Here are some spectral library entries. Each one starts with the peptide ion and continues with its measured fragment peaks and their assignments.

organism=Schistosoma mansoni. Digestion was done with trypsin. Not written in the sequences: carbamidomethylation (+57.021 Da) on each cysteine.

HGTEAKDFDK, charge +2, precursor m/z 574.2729
83.061 (2)
83.870 (2)
84.081 (28) <Imm-K-NH3>
88.992 (2)
93.045 (3)
102.055 (2) <Imm-E>
110.072 (100) <Imm-H>
112.627 (3)
117.837 (2)
120.081 (6) <Imm-F>
128.146 (2)
129.102 (24) <y1-H2O+>
130.086 (14) <y1-NH3+>
138.066 (4)
147.113 (16) <y1+>
167.093 (11) <a2+>
173.795 (2)
175.332 (3)
178.061 (3)
188.611 (2)
195.088 (32) <b2+>
200.225 (2)
234.099 (3)
244.129 (3) <y2-H2O+>
262.140 (14) <y2+>
328.532 (2)
394.468 (3)
394.490 (12)
394.522 (8)
394.585 (3)
394.901 (3)
402.977 (4)
406.711 (3)
409.208 (13) <y3+>
425.177 (4) <b4+>
429.462 (3)
429.802 (3)
442.563 (3)
469.207 (4)
478.205 (5) <b5-H2O+>
494.536 (3)
496.215 (4) <b5+>
524.236 (7) <y4+>
624.312 (4) <b6+>
721.328 (5) <b7-H2O+>
723.367 (5) <y6+>
739.335 (5) <b7+>
771.429 (4)
820.620 (4)
825.756 (4)
852.407 (5) <y7+>
864.370 (5)
902.315 (4)
953.460 (7) <y8+>
992.477 (5) <y9-H2O+>
1002.430 (6)
1010.478 (20) <y9+>
ID confidence: near certain, 99%

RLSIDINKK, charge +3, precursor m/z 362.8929
80.503 (5)
80.506 (3)
84.045 (6)
84.081 (25) <Imm-K-NH3>
86.097 (100) <Imm-L/I>
87.056 (4) <Imm-N>
88.040 (9) <Imm-D>
88.988 (1)
102.055 (3)
110.072 (18)
112.087 (2) <Imm-R-NH3>
120.081 (8)
129.102 (28) <y1-H2O+>
130.086 (7) <y1-NH3+>
133.829 (2)
136.076 (2)
147.113 (8) <y1+>
175.119 (8)
198.247 (8)
201.124 (8) <internal LS>
209.092 (2)
215.139 (1)
216.098 (2)
223.156 (9)
226.119 (7)
229.120 (1) <internal ID>
233.165 (1)
242.198 (2) <a2+>
243.146 (6) <internal NK>
265.001 (1)
268.953 (4)
270.193 (7) <b2+>
275.208 (3) <y2+>
288.203 (10)
329.231 (6) <a3+>
339.215 (3) <b3-H2O+>
343.162 (1) <internal DIN>
357.224 (40) <b3+>
372.224 (2) <y3-NH3+>
389.250 (10) <y3+>
399.629 (4)
399.659 (2)
405.498 (1)
437.840 (1)
442.314 (7) <a4+>
461.071 (1)
464.193 (5)
470.310 (11) <b4+>
502.334 (5) <y4+>
580.356 (2)
585.334 (31) <b5+>
601.341 (1)
611.263 (5)
617.364 (7) <y5+>
640.055 (2)
652.405 (2)
652.992 (2)
719.393 (2)
729.253 (2)
765.195 (2)
928.368 (2)
933.135 (2)
956.323 (2)
1086.803 (4)
ID confidence: near certain, 99%

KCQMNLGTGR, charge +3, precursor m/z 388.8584
80.764 (5)
84.045 (17) <Imm-Q-NH3>
84.081 (59) <Imm-K-NH3>
86.097 (100) <Imm-L/I>
88.040 (4)
101.071 (12) <Imm-Q>
102.055 (4)
104.053 (49) <Imm-M>
110.071 (14)
111.044 (3)
112.087 (5) <Imm-R-NH3>
115.087 (4)
120.081 (46)
129.055 (15)
129.102 (44)
130.086 (10)
136.076 (5)
147.065 (5)
147.113 (23)
158.092 (14) <y1-NH3+>
167.055 (4)
169.133 (4)
173.104 (30)
175.119 (43) <y1+>
183.113 (6)
186.087 (4)
198.087 (6)
200.077 (9)
200.139 (4)
212.140 (5)
215.114 (11) <y2-NH3+>
223.063 (19)
225.043 (4)
232.140 (20) <y2+>
243.109 (5)
244.165 (5)
258.144 (5)
274.188 (13)
289.096 (8) <internal CQ>
293.020 (4)
299.062 (4)
308.171 (4)
311.146 (5)
326.182 (5)
333.188 (36) <y3+>
356.737 (5)
372.197 (23) <y4-H2O+>
373.182 (6) <y4-NH3+>
400.165 (19) <b3-NH3+>
404.819 (6)
417.190 (30) <b3+>
443.205 (5)
503.293 (15) <y5+>
548.231 (11) <b4+>
582.301 (13)
617.334 (6) <y6+>
629.377 (8)
645.247 (19) <b5-NH3+>
662.272 (10) <b5+>
1078.891 (7)
1081.334 (8)
1085.156 (5)
1110.209 (6)
1165.709 (14)
ID confidence: near certain, 99%

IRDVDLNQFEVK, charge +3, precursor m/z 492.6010
102.055 (3) <Imm-E>
110.071 (4)
120.081 (13) <Imm-F>
129.102 (16) <y1-H2O+>
130.086 (11) <y1-NH3+>
136.076 (12)
147.113 (14) <y1+>
171.149 (2)
173.129 (2)
175.119 (2)
183.113 (2)
187.108 (2)
198.782 (1)
198.793 (1)
201.124 (5)
226.083 (1)
231.113 (1)
243.109 (3) <internal NQ>
246.181 (13) <y2+>
249.124 (2) <internal FE-CO>
253.166 (6) <b2-NH3+>
259.109 (1) <internal FE-H2O>
270.193 (3) <b2+>
277.119 (6) <internal FE>
288.203 (1)
313.235 (1)
328.129 (2)
343.211 (1)
356.124 (2)
357.213 (10) <y3-H2O+>
359.193 (1)
368.193 (1) <b3-NH3+>
375.223 (4) <y3+>
385.220 (13) <b3+>
387.167 (2) <internal QFE-H2O>
396.014 (1)
396.041 (1)
405.178 (3) <internal QFE>
441.214 (1)
456.294 (3) <a4+>
469.207 (1)
484.288 (8) <b4+>
485.169 (2)
486.230 (4) <internal RDVD>
501.316 (2)
502.195 (1)
522.293 (15) <y4+>
527.331 (7)
547.301 (1)
549.307 (1)
599.315 (100) <b5+>
603.347 (1)
632.342 (1) <y5-H2O+>
633.325 (7) <y5-NH3+>
650.352 (4) <y5+>
684.404 (1) <a6+>
712.401 (15) <b6+>
724.367 (1)
730.342 (7)
747.366 (4) <y6-NH3+>
764.394 (7) <y6+>
798.446 (1) <a7+>
826.446 (9) <b7+>
954.498 (2) <b8+>
ID confidence: near certain, 99%